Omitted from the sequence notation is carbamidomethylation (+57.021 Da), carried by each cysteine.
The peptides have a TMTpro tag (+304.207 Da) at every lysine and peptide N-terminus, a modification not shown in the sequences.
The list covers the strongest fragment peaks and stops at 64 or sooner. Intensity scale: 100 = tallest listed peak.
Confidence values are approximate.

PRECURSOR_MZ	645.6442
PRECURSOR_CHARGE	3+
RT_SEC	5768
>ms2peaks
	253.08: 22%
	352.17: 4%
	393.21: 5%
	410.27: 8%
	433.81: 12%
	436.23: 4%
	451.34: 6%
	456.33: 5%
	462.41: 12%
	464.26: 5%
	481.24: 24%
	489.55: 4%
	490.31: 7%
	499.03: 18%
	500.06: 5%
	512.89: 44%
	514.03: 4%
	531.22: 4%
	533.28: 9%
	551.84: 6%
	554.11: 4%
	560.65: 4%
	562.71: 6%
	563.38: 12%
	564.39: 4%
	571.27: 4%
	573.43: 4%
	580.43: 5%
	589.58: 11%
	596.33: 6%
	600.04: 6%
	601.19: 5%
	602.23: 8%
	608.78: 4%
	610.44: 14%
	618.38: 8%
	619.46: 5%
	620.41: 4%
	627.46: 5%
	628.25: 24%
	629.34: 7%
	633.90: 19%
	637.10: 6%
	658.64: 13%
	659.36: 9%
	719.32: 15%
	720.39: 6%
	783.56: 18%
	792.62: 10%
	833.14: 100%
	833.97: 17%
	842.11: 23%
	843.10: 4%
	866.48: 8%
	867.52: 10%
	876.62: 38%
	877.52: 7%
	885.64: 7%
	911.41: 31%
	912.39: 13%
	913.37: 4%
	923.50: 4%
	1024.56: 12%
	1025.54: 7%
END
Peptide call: DIWFGTPEGEFVSM[+15.9949]
Match probability: 99%
Modifications: oxidation on M14 | Calculated mass: 1933.9093 Da | Precursor mass error: +0.8 ppm | Share of listed intensity explained: 59% | Bond coverage: 7 of 13 | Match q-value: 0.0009 | Taxon: Homo sapiens | Neutral mass: 1933.911 Da | Specificity: one end was not made by the enzyme | Order taken from the database: D1-I2, W3-F4, P7-G9, E10-F11, S13-M14
Fragment assignments: y2 253.08, y3 352.17, b4(2+) 433.81, b5(2+) 462.41, y4-H2O 481.24, b6(2+) 512.89, b2 533.28, y5 628.25, y5+i 629.34, b3 or b10(2+) 719.32, b11-H2O(2+) 783.56, b11(2+) 792.62, b12-H2O(2+) 833.14, b12(2+) 842.11, b4 866.48, b13-H2O(2+) 876.62, y8 911.41, y8+i 912.39, b5 923.50, b6 1024.56, b6+i 1025.54

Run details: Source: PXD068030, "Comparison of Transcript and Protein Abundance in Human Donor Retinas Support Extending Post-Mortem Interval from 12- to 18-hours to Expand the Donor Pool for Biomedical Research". Source species: Homo sapiens. Proteolytic enzyme: trypsin. Instrument and fragmentation method: Orbitrap Eclipse, CID. Expect fragment mass errors of up to 0.5 m/z.